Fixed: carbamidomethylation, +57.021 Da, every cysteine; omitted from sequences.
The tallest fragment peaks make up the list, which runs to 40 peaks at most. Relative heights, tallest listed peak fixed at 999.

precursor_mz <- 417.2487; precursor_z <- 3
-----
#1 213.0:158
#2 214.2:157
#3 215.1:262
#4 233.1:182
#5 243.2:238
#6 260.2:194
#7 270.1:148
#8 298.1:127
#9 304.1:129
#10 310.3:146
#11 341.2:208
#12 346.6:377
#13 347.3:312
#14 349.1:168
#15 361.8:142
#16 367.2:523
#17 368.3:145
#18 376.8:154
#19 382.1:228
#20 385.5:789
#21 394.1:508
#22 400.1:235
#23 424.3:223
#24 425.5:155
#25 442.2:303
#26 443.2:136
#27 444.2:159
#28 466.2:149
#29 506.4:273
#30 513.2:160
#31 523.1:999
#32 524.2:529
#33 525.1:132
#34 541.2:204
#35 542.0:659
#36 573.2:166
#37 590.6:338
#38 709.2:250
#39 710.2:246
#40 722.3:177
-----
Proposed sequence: KIVTVWGVGYK
Conf.: firm
Error: +1.0 ppm; Explained intensity: 31%; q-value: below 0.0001; From protein: Transcriptional regulatory protein ResD (resD, P35163); Order taken from the database: K1-V3, T4-V5, Y10-K11
Labelled peaks:
-----
#1 213.0:158 ?
#2 214.2:157 ?
#3 215.1:262 ?
#4 233.1:182 ?
#5 243.2:238 ?
#6 260.2:194 ?
#7 270.1:148 ?
#8 298.1:127 ?
#9 304.1:129 ?
#10 310.3:146 y(2)
#11 341.2:208 b(3)
#12 346.6:377 ?
#13 347.3:312 ?
#14 349.1:168 y(3)-H2O
#15 361.8:142 ?
#16 367.2:523 y(3)
#17 368.3:145 y(3) M+1
#18 376.8:154 ?
#19 382.1:228 ?
#20 385.5:789 ?
#21 394.1:508 ?
#22 400.1:235 ?
#23 424.3:223 b(4)-H2O
#24 425.5:155 ?
#25 442.2:303 b(4) or b(8)(2+)
#26 443.2:136 ?
#27 444.2:159 ?
#28 466.2:149 y(4)
#29 506.4:273 ?
#30 513.2:160 ?
#31 523.1:999 y(5)
#32 524.2:529 ?
#33 525.1:132 ?
#34 541.2:204 b(5)
#35 542.0:659 ?
#36 573.2:166 ?
#37 590.6:338 ?
#38 709.2:250 y(6)
#39 710.2:246 ?
#40 722.3:177 ?
-----

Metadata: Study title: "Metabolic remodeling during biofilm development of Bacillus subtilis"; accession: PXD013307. The sample originates from Bacillus subtilis subsp. subtilis NCIB 3610 = ATCC 6051 = DSM 10. Recorded for this sample: strain: NCIB 3610; material: pellicle biofilm cells; time: 28 h. Digest: trypsin. The spectra were recorded with HCD fragmentation. Fragment m/z values are accurate only to about 0.5.